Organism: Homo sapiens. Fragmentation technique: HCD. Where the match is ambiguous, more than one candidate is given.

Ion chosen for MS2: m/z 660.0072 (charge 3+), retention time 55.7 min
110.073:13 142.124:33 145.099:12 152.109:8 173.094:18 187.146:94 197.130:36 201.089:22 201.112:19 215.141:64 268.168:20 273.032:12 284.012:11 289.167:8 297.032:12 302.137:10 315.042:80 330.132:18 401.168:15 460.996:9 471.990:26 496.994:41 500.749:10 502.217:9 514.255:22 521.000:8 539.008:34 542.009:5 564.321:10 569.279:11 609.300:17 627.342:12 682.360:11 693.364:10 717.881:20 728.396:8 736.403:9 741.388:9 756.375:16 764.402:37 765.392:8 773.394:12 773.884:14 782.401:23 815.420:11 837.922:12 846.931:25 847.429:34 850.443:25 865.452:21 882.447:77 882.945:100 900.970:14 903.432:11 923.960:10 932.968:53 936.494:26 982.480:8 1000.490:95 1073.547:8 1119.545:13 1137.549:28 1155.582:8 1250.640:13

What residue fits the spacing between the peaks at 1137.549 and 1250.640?
The two peaks differ by 113.091; this matches leucine or isoleucine (L/I), residue mass 113.084.

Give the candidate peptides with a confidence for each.
ITAEEALLHPFFKDM[Oxidation]SL
Probability: 99%

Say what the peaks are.
y15^2 M+1 (882.945), y8 (1000.490), a2 (187.146), y15^2 (882.447), b2 (215.141), y16^2 (932.968), b2-H2O (197.130), y14^2 M+1 (847.429), y9 (1137.549), y8-CH4SO (936.494), y15-CH4SO^2 (850.443), y14^2 (846.931), y13^2 (782.401), AE internal (201.089), y12^2 (717.881), b3-H2O (268.168), TA internal (173.094), AEE internal (330.132), y5 (609.300), y6 (756.375), AEEA internal (401.168), y16-CH4SO^2 (900.970), y13-NH3^2 (773.884), y9-H2O (1119.545), y10 (1250.640), H immonium (110.073), y13-H2O^2 (773.394), TA-CO internal (145.099), y14-H2O^2 (837.922), y7 (903.432), y11^2 (682.360), y9^2 (569.279), y8^2 (500.749), b16^2 (923.960), TAE internal (302.137), b7 (728.396), y9-CH4SO (1073.547), y8-H2O (982.480)

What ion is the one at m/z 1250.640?
Peak m/z 1250.640 -> y10: the last 10 residues (LHPFFKDMSL), charge 1+.